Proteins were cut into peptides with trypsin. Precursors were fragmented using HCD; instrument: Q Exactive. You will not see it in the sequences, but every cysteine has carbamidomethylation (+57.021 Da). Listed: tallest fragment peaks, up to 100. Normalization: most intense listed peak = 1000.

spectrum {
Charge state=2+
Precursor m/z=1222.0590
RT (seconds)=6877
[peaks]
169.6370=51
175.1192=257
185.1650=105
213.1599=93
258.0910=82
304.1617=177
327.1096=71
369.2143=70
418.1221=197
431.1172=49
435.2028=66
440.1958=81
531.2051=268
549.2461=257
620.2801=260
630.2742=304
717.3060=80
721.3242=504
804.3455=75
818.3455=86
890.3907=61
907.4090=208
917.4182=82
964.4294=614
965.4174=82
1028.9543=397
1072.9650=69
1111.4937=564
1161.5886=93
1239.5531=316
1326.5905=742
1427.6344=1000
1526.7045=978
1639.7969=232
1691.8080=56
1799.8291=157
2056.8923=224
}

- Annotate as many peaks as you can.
  175.1192  y_1
185.1650  a_2
213.1599  b_2
258.0910  internal-PC
304.1617  y_2
369.2143  b_4-18
418.1221  internal-PCC
435.2028  y_3
531.2051  internal-PCCI
549.2461  y_4
620.2801  y_5
630.2742  internal-PCCIV
721.3242  y_6
804.3455  b_7
890.3907  y_7-17
907.4090  y_7
917.4182  b_8
964.4294  y_8
1028.9543  y_17^2
1111.4937  y_9
1239.5531  y_10
1326.5905  y_11
1427.6344  y_12
1526.7045  y_13
1639.7969  y_14
1799.8291  y_15
2056.8923  y_17

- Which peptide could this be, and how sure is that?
  - LVSSPCCIVTSQFGWTANMER (0.99)